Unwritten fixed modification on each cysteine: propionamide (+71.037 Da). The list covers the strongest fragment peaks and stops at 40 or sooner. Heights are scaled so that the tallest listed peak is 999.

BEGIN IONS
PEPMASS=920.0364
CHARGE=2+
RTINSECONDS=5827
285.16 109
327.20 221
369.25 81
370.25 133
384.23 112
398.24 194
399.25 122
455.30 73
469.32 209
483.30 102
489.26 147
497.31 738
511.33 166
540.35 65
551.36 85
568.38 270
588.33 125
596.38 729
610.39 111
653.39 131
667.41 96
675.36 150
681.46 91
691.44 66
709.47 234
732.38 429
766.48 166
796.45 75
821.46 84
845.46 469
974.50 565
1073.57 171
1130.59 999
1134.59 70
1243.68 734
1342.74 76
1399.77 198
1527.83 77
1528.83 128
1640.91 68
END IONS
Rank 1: VVIGAGVIGVELGSVWQR, probability 99%
Modifications: none | Calculated mass: 1838.0414 Da | Precursor mass error: +9.1 ppm | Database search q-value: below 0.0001 | Protein: Dihydrolipoyl dehydrogenase, mitochondrial (DLD, P09622) | Protein's organism: Homo sapiens | Neutral mass: 1838.058 Da
Matched peaks: 285.16 (internal GAGV) | 327.20 (internal GVIG) | 369.25 (b4) | 489.26 (y3) | 497.31 (b6) | 568.38 (a7) | 588.33 (y4) | 596.38 (b7) | 675.36 (y5) | 681.46 (a8) | 691.44 (b8-H2O) | 709.47 (b8) | 732.38 (y6) | 766.48 (b9) | 845.46 (y7) | 974.50 (y8) | 1073.57 (y9) | 1130.59 (y10) | 1243.68 (y11) | 1342.74 (y12) | 1399.77 (y13) | 1527.83 (y15) | 1528.83 (y15 M+1) | 1640.91 (y16)

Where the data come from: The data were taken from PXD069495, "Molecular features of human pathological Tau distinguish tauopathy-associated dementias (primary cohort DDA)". Sample organism: Homo sapiens. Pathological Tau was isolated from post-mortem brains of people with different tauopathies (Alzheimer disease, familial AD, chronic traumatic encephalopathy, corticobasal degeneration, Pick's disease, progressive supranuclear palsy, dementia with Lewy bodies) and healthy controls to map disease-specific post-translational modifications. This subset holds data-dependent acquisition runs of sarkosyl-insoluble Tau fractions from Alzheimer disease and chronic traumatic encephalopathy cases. Cortex homogenised, sarkosyl-insoluble fraction isolated by ultracentrifugation, FASP trypsin digestion with acrylamide alkylation, C18 desalting; nanoElute C18 90 min gradient on timsTOF Pro in DDA-PASEF mode. Recorded for this sample: material: cerebral cortex; clinical group: chronic traumatic encephalopathy; extract: sarkosyl-insoluble fraction. The protease used was trypsin. Measurements were performed with timsTOF Pro as the instrument.